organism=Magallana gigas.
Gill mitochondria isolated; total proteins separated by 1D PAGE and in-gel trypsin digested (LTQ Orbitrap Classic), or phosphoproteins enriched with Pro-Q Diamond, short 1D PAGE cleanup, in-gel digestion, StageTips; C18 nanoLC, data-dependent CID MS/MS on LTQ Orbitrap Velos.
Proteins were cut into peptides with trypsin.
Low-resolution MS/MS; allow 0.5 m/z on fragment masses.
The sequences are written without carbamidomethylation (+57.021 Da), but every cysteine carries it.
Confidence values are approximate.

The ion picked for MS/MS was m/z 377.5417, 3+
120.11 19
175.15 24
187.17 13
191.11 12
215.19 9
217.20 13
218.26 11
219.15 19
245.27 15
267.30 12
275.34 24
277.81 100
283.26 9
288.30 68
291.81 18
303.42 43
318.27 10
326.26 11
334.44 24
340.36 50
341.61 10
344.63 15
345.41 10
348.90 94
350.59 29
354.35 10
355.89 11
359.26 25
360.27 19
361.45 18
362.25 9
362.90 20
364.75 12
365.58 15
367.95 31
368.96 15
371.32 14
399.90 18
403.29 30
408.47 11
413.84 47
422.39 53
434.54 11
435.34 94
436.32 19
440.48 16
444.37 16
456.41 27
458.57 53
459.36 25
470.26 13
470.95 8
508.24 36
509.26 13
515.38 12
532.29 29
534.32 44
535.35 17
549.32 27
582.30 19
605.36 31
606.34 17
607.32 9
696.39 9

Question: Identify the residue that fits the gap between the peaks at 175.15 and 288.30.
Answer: Between the peaks lies a gap of 113.15, matching leucine or isoleucine (L/I), for which the residue mass is 113.08.

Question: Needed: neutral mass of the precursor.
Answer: From (m/z − 1.00728) × 3 we get 1129.603 Da.

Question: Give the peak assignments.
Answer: 175.15 y1, 288.30 y2, 435.34 y3, 549.32 y4, 275.34 y4^2, 582.30 b5, 291.81 b5^2, 696.39 b6, 348.90 b6^2, 422.39 b7^2, 120.11 imm F, 436.32 y3 isotope

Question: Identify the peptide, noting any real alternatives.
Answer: LHAPYNFLR (0.99)

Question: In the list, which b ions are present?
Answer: b5, b6 and b7.

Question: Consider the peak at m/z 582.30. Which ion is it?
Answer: Ion b5 is the peak at m/z 582.30: the first 5 residues (LHAPY), charge 1+.

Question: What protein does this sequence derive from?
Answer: Methyltransferase type 11 domain-containing protein (CGI_10004678, K1PB87), residues 200 to 208 (shared; other genes: 1).

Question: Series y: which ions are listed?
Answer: y1, y2, y3 and y4.